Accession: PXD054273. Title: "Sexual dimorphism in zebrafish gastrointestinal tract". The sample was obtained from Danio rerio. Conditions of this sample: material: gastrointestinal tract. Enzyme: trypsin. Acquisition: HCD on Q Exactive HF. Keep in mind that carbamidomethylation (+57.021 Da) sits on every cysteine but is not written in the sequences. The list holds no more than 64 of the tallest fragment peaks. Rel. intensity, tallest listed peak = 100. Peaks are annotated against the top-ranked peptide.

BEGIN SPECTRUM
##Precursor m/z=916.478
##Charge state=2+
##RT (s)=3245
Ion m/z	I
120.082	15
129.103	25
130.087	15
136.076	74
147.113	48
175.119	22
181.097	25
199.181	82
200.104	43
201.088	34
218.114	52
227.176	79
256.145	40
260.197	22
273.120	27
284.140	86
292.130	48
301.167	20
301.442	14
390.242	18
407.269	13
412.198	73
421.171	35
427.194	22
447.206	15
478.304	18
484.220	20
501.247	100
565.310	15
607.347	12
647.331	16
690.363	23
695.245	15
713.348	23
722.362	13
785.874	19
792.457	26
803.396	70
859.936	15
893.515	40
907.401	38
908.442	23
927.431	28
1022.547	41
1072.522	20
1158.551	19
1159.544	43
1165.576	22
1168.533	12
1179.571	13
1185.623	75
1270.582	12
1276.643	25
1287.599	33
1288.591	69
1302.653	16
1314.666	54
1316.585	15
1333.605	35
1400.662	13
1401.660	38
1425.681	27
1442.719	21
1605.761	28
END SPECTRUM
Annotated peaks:
147.113	y1
260.197	y2
407.269	y3
478.304	y4
607.347	y5
792.457	y7
893.515	y8
1022.547	y9
1185.623	y10
1314.666	y11
1442.719	y12
1605.761	y13
803.396	y13^2+
859.936	y14^2+
227.176	b2
390.242	b3
647.331	b5
1425.681	b12
713.348	b12^2+
129.103	y1-H2O
130.087	y1-NH3
199.181	a2
421.171	internal YQE
120.082	F immonium
136.076	Y immonium
Potential peptides:
1. LIYQEYETGKEAFIK, probability 99%
Modifications: none
Monoisotopic mass: 1830.9404 Da
Share of listed intensity explained: 43%
Bonds covered: 13 of 14
Order not shown by the fragments: G9-K10